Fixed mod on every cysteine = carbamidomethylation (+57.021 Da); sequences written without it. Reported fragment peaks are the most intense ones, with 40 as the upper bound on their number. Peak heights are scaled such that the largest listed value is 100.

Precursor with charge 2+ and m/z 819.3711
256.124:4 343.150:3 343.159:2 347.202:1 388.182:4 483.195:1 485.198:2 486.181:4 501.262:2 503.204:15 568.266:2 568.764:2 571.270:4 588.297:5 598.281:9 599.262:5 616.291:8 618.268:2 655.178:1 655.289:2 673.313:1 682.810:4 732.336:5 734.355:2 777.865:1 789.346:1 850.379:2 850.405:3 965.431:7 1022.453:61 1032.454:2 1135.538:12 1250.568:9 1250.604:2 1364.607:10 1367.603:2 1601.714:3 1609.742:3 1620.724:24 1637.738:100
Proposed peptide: no confident match
Measured neutral mass: 1636.728 Da

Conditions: Digestion: trypsin. Spectra from timsTOF Pro, fragmentation method CID.